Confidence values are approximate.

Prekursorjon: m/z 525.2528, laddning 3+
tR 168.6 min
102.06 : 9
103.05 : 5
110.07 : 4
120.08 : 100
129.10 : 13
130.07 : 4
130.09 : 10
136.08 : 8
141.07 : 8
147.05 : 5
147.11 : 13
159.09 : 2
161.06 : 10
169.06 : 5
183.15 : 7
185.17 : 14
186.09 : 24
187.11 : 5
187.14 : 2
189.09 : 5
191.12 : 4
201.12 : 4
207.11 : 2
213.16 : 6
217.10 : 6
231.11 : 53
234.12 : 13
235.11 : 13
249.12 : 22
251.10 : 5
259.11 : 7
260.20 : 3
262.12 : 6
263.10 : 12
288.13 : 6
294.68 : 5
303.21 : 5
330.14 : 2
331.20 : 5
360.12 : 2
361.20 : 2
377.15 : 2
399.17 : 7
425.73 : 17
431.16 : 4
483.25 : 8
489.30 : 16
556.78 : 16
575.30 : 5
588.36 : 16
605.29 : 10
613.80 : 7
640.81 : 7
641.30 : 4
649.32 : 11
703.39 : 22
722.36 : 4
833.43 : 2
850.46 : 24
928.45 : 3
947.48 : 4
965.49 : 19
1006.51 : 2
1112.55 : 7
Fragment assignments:
102.06,a1
120.08,immonium F
129.10,y1-18
130.09,y1-17
147.11,y1
159.09,immonium W
186.09,int(AN)
234.12,int(NF-28)
235.11,int(FD-28)
249.12,a2
259.11,b2-18
262.12,int(NF)
263.10,int(FD)
294.68,y4^2
303.21,y2
330.14,b3-18
377.15,int(NFD)
425.73,y6^2
483.25,y7^2
489.30,y3
556.78,y8^2
588.36,y4
605.29,y9-17^2
613.80,y9^2
640.81,y10-17^2
649.32,y10^2
703.39,y5
833.43,y6-17
850.46,y6
947.48,y7-18
965.49,y7
1112.55,y8
Top candidate: EFANFDFDVWRK (99%)
Calculated mass: 1572.7361 Da | Mass error: +0.3 ppm | Matched intensity: 68% | From protein: Microtubule-actin cross-linking factor 1, isoforms 6/7 (MACF1, O94854) | Position in protein: 3149-3160 | Taxon: Homo sapiens | Order not shown by the fragments: E1-F2

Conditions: The sample comes from Homo sapiens. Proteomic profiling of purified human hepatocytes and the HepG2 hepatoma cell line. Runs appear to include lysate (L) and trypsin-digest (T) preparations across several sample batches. Experimental condition: method: Q Exactive, LC-MS/MS. Protease used: trypsin. MS2 fragmentation method: HCD.